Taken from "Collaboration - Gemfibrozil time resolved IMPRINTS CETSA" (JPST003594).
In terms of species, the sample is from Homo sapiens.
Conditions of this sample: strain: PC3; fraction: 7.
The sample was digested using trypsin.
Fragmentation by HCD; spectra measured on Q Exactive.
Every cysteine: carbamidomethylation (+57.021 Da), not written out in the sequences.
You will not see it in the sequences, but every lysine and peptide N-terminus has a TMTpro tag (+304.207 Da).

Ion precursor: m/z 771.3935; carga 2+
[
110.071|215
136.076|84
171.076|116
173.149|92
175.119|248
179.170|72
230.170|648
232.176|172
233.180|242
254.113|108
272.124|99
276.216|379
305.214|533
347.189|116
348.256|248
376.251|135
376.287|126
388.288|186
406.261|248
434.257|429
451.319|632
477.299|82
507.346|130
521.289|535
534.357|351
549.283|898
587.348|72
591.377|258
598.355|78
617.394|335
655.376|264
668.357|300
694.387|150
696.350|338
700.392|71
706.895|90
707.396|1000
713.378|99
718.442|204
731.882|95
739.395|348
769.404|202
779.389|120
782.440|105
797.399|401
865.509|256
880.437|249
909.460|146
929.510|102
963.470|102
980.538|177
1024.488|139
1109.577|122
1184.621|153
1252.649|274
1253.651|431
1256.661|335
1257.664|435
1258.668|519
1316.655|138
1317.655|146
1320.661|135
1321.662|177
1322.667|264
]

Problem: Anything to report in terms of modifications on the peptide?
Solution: Affirmative: oxidation on M5 and oxidation on M6.

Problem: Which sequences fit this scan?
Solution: {"EDFTM[Oxidation]M[Oxidation]K": 0.99}

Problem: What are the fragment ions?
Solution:
ion	m/z
intact tag	305.214
a1	406.261
b1	434.257
y1	451.319
a2	521.289
y2-CH4SO	534.357
b2	549.283
y2	598.355
a3	668.357
b3	696.350
precursor-CH4SO++	739.395
a4	769.404
b4-H2O	779.389
y4-CH4SO	782.440
b4	797.399
b5-CH4SO	880.437
y5-CH4SO	929.510

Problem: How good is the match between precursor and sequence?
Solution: The calculated m/z is 771.3954, so the error is -2.5 ppm.

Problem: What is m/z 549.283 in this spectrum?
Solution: Ion: b2. m/z: 549.283. Corresponds to the first 2 residues (ED), charge 1+.

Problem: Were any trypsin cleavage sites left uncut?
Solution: Zero missed sites.

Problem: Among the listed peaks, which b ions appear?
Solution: b1, b2, b3 and b4.